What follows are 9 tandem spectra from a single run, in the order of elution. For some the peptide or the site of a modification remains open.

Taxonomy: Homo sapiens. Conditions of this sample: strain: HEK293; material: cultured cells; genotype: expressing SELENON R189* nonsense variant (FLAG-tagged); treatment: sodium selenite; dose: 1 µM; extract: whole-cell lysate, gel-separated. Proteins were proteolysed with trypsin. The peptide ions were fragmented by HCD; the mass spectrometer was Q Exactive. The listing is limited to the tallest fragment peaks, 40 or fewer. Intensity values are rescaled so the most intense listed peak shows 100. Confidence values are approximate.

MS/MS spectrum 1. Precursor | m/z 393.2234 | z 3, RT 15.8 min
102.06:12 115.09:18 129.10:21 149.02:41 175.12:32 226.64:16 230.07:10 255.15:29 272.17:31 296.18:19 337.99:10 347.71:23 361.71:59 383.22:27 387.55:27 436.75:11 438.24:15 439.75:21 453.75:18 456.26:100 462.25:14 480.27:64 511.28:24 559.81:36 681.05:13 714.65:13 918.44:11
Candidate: RRPSPQPSPR [fairly confident, 90%]
Share of listed intensity explained: 58%
Cleavages seen: 4 of 9
Protein match: Serine/arginine repetitive matrix protein 2 (SRRM2, Q9UQ35)
Measured neutral mass: 1176.648 Da
Annotation: 456.26 (y4), 480.27 (b4-NH3), 361.71 (b6++), 175.12 (y1), 272.17 (y2), 255.15 (y2-NH3), 387.55 (p-NH3+++), 511.28 (y9++), 296.18 (b2-NH3), 453.75 (b8++), 438.24 (y4-H2O)

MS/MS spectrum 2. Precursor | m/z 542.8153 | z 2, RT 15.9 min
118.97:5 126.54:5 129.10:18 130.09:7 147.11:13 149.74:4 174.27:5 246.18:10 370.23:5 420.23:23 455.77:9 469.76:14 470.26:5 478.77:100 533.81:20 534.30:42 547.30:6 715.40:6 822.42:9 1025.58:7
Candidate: RGRPAATEVK [fairly confident, 90%]
Share of listed intensity explained: 53%
Cleavages seen: 3 of 9
Protein match: PC4 and SFRS1-interacting protein (PSIP1, O75475)
Measured neutral mass: 1083.616 Da
Annotation: 534.30 (p-NH3++), 420.23 (b8++), 533.81 (p-H2O++), 129.10 (y1-H2O), 469.76 (b9++), 147.11 (y1), 246.18 (y2), 822.42 (b8-NH3), 130.09 (y1-NH3), 715.40 (y7), 370.23 (b3)

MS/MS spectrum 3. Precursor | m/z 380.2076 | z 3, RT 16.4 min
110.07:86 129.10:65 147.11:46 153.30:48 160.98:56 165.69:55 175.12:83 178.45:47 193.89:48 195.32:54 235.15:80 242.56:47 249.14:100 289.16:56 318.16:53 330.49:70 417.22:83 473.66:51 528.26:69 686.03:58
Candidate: no confident match
Measured neutral mass: 1137.601 Da

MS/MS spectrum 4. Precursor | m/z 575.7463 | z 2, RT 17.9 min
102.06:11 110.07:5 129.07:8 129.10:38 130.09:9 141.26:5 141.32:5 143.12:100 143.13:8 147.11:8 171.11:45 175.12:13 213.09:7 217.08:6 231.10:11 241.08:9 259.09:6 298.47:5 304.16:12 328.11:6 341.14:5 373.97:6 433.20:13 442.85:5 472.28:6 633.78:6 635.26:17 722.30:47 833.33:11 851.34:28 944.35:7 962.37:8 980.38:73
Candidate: AVEESSDEER [confident, 99%]
Share of listed intensity explained: 75%
Cleavages seen: 7 of 9
Protein match: HIRA-interacting protein 3 (HIRIP3, Q9BW71)
Measured neutral mass: 1149.478 Da
Annotation: 143.12 (a2), 980.38 (y8), 722.30 (y6), 171.11 (b2), 851.34 (y7), 635.26 (y5), 433.20 (y3), 175.12 (y1), 304.16 (y2), 102.06 (E immonium), 833.33 (y7-H2O), 231.10 (int EE-CO), 241.08 (int EE-H2O), 962.37 (y8-H2O), 217.08 (int ES), 259.09 (int EE)

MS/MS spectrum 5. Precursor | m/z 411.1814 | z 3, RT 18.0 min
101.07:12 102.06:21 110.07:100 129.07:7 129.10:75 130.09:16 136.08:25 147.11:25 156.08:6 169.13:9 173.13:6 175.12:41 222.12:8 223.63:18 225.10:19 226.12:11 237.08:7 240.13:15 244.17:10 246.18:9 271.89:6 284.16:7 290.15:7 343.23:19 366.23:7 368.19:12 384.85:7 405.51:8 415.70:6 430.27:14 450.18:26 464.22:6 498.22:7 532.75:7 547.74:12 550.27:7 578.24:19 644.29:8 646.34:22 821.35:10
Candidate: HSWDKQC[Carbamidomethyl]DR [confident, 99%]
Share of listed intensity explained: 37%
Cleavages seen: 6 of 8
Protein match: Zinc finger CCHC domain-containing protein 7 (ZCCHC7, Q8N3Z6)
Measured neutral mass: 1230.522 Da
Annotation: 110.07 (H immonium), 175.12 (y1), 450.18 (y3), 578.24 (y4), 225.10 (b2), 547.74 (y8++), 101.07 (Q immonium), 405.51 (p-NH3+++), 290.15 (y2)

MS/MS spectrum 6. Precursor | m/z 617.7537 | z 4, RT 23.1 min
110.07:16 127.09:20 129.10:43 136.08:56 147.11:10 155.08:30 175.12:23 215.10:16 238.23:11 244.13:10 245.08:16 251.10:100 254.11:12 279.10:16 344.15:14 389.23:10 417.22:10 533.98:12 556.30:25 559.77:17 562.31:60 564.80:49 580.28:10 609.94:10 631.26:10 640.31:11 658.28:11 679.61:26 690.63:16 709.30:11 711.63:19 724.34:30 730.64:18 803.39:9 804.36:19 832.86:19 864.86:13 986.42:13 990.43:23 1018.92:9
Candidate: DYGPGSYGGM[Oxidation]DRDYGHGSYGGQR [fairly confident, 90%]
Share of listed intensity explained: 41%
Cleavages seen: 8 of 22
Protein match: DBIRD complex subunit ZNF326 (ZNF326, Q5BKZ1)
Measured neutral mass: 2466.986 Da
Annotation: 251.10 (a2), 136.08 (Y immonium), 724.34 (y7), 175.12 (y1), 832.86 (y16-CH4SO++), 711.63 (y20+++), 730.64 (y21+++), 110.07 (H immonium), 279.10 (b2), 864.86 (y16++), 533.98 (y20++++), 580.28 (y5), 417.22 (y4), 631.26 (y17+++)

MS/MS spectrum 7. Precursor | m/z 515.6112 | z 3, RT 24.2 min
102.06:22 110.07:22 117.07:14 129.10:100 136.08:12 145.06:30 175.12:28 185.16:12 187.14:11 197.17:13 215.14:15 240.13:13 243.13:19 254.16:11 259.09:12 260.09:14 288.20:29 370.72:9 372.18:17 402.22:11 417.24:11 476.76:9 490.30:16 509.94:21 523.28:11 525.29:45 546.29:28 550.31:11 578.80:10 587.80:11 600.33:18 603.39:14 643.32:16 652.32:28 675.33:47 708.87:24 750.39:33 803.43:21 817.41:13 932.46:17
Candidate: KLEELEKEEELR [confident, 99%]
Share of listed intensity explained: 43%
Cleavages seen: 11 of 11
Protein match: GTP-binding protein 4 (GTPBP4, Q9BZE4)
Measured neutral mass: 1543.812 Da
Annotation: 675.33 (y5), 288.20 (y2), 652.32 (y10++), 175.12 (y1), 546.29 (y4), 708.87 (y11++), 102.06 (E immonium), 803.43 (y6), 509.94 (p-NH3+++), 372.18 (int LEE), 932.46 (y7), 643.32 (y10-H2O++), 523.28 (y8++), 417.24 (y3), 402.22 (y6++), 587.80 (y9++), 578.80 (y9-H2O++)

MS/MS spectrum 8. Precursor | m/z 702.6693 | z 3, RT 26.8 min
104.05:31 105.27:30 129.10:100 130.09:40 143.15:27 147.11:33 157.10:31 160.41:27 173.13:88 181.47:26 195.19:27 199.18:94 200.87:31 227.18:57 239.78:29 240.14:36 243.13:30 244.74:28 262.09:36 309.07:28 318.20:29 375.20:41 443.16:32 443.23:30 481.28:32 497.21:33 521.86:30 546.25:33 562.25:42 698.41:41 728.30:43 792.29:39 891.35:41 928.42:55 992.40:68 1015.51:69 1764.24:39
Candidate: IIEKDVMEGVTVDDHMM[Oxidation]K [tentative, 45%]; else IIEKDVMEGVTVDDHM[Oxidation]MK [tentative, 40%]
The site of the modification is ambiguous.
Protein match: DBIRD complex subunit ZNF326 (ZNF326, Q5BKZ1)
Measured neutral mass: 2104.986 Da
Annotation for the first candidate: 129.10 (y1-H2O), 199.18 (a2), 1015.51 (b9), 227.18 (b2), 928.42 (y8-CH4SO), 728.30 (y6-CH4SO), 562.25 (y4), 698.41 (b6), 130.09 (y1-NH3), 792.29 (y6), 546.25 (y9++), 147.11 (y1), 104.05 (M immonium)

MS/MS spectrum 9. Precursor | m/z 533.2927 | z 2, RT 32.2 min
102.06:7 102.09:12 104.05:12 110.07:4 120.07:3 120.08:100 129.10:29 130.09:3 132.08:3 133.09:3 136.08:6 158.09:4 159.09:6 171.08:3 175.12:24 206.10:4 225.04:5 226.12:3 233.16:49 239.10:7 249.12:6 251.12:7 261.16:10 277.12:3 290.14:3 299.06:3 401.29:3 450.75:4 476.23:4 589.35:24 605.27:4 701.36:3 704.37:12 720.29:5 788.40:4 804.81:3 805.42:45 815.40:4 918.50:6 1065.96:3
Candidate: FLTDGMLLR [confident, 99%]
Share of listed intensity explained: 67%
Cleavages seen: 6 of 8
Protein match: ATP-dependent RNA helicase DHX33 (DHX33, Q9H6R0)
Measured neutral mass: 1064.571 Da
Annotation: 120.08 (F immonium), 233.16 (a2), 805.42 (y7), 175.12 (y1), 589.35 (y5), 104.05 (M immonium), 704.37 (y6), 261.16 (b2), 918.50 (y8), 788.40 (y7-NH3), 450.75 (y8-H2O++), 158.09 (y1-NH3), 401.29 (y3)